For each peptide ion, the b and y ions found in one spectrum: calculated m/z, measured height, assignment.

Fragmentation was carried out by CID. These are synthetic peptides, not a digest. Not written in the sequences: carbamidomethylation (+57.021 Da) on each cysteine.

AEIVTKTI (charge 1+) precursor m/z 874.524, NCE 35
#1 743.430[999] "b7"
#2 514.287[420] "b5"
#3 642.382[320] "b6"
#4 413.239[210] "b4"
#5 314.171[190] "b3"
#6 674.445[190] "y6"
#7 462.292[170] "y4"
#8 361.245[100] "y3"
#9 561.361[80] "y5"

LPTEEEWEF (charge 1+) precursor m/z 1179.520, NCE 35
#1 1014.441[999] "b8"
#2 885.399[430] "b7"
#3 699.320[310] "b6"
#4 570.277[140] "b5"
#5 969.384[70] "y7"
#6 1066.436[70] "y8"
#7 441.234[30] "b4"
#8 481.208[20] "y3"

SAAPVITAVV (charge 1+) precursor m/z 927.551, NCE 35
#1 810.472[999] "b9"
#2 711.404[320] "b8"
#3 698.445[90] "y7"
#4 539.319[60] "b6"
#5 640.366[60] "b7"
#6 769.482[40] "y8"

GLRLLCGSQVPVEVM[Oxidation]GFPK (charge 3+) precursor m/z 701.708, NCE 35
#1 542.800[999] "b10++"
#2 1019.523[809] "y9"
#3 510.265[799] "y9++"
#4 930.479[320] "b17++"
#5 1084.593[290] "b10"
#6 493.266[170] "b9++"
#7 559.799[80] "y10++"
#8 857.466[80] "b8"
#9 985.525[80] "b9"
#10 823.402[70] "y7"
#11 640.861[60] "b12++"
#12 591.327[50] "b11++"
#13 828.434[50] "b15++"
#14 244.166[40] "y2"
#15 694.359[40] "y6"
#16 922.470[40] "y8"
#17 448.255[30] "y4"
#18 553.382[30] "b5"
#19 754.916[30] "b14++"
#20 595.291[20] "y5"
#21 623.829[20] "y11++"
#22 695.855[20] "y13++"
#23 713.413[20] "b6"
#24 775.871[20] "y14++"
#25 1118.591[20] "y10"
#26 391.234[10] "y3"
#27 979.005[10] "b18++"

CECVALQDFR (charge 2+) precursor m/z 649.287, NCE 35
#1 749.394[999] "y6"
#2 565.273[510] "y4"
#3 678.357[489] "y5"
#4 1008.493[469] "y8"
#5 322.187[387] "y2"
#6 290.081[326] "b2"
#7 848.462[306] "y7"
#8 450.111[285] "b3"
#9 437.214[265] "y3"
#10 549.180[265] "b4"
#11 620.217[265] "b5"
#12 733.301[224] "b6"
#13 976.386[163] "b8"
#14 861.359[122] "b7"
#15 504.750[82] "y8++"
#16 1123.455[61] "b9"

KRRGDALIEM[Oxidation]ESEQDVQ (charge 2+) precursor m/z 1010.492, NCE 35
#1 887.923[999] "b15++"
#2 937.457[182] "b16++"
#3 613.353[136] "b5"
#4 946.444[136] "y16++"
#5 766.380[91] "b13++"
#6 1039.601[91] "b9"
#7 441.304[45] "b3"

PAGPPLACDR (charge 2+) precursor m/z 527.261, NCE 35
#1 420.224[999] "b5"
#2 414.705[819] "y7++"
#3 885.425[819] "y8"
#4 731.350[420] "y6"
#5 443.216[400] "y8++"
#6 828.403[270] "y7"
#7 956.462[190] "y9"
#8 521.214[180] "y4"
#9 226.119[130] "b3"
#10 169.097[110] "b2"
#11 879.403[110] "b9"
#12 478.735[100] "y9++"
#13 450.177[70] "y3"
#14 634.298[70] "y5"
#15 175.119[60] "y1"
#16 366.179[60] "y6++"
#17 604.345[60] "b7"
#18 323.171[50] "b4"
#19 533.308[40] "b6"
#20 290.146[20] "y2"
#21 764.376[20] "b8"

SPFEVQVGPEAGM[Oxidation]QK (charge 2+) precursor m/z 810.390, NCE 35
#1 833.382[999] "y8"
#2 787.398[450] "b7"
#3 932.451[330] "y9"
#4 776.361[280] "y7"
#5 1060.509[230] "y10"
#6 688.330[210] "b6"
#7 560.271[160] "b5"
#8 1159.578[150] "y11"
#9 461.203[120] "b4"
#10 844.420[90] "b8"
#11 550.265[80] "y5"
#12 479.228[60] "y4"
#13 1141.552[60] "b11"
#14 718.348[50] "y13++"
#15 1288.620[50] "y12"
#16 1070.515[40] "b10"
#17 332.160[30] "b3"
#18 766.874[20] "y14++"
#19 1345.609[20] "b13"
#20 1435.689[20] "y13"
#21 1473.668[20] "b14"
#22 422.207[10] "y3"
#23 644.814[10] "y12++"
#24 679.308[10] "y6"